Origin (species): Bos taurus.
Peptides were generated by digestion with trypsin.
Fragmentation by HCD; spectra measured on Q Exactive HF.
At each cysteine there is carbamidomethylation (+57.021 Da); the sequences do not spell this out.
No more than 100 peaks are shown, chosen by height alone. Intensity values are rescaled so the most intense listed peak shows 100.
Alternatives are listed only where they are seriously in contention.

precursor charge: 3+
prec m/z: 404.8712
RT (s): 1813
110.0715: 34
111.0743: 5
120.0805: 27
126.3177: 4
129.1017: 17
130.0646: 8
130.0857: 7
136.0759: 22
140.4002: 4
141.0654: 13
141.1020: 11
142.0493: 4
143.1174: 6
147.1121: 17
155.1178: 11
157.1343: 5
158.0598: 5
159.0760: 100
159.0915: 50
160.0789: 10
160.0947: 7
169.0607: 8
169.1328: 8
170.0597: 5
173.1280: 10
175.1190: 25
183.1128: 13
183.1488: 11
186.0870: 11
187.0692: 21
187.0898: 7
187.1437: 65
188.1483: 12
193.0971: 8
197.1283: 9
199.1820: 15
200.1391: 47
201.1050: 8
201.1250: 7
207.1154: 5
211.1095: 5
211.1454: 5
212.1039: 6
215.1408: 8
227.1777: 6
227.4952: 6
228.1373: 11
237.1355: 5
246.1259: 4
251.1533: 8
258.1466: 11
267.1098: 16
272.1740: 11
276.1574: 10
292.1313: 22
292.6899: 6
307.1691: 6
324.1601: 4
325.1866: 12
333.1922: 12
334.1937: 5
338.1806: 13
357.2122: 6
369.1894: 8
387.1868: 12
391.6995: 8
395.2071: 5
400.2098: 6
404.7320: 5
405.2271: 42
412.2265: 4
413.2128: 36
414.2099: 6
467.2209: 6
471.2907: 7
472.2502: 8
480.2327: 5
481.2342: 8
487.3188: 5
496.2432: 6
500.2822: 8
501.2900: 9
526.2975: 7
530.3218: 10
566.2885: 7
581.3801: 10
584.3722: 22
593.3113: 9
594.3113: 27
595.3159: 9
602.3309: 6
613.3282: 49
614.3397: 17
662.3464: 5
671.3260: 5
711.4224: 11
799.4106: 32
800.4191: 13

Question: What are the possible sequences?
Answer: DANLWSLHEK, probability 99%

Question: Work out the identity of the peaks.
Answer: a2 159.0760 | immonium W 159.0915 | y5 613.3282 | y3 413.2128 | immonium H 110.0715 | y6 799.4106 | b2 187.0692 | y1-18 129.1017 | y1 147.1121 | int SLH 338.1806 | y6 13C 800.4191 | y2-18 258.1466 | y2 276.1574 | a2 13C 160.0789 | b2-18 169.0607 | y6-17^2 391.6995 | int LWSL 500.2822 | y4 526.2975 | immonium W 13C 160.0947 | y1-17 130.0857 | y6^2 400.2098 | int NLW 414.2099 | int SLHE 467.2209 | y5^2 307.1691 | y3-18 395.2071 | immonium H 13C 111.0743

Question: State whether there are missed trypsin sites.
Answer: Zero.

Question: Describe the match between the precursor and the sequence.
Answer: Theoretical m/z = 404.8718, thus error = -1.4 ppm.

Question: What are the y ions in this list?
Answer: y1, y2, y3, y4, y5 and y6.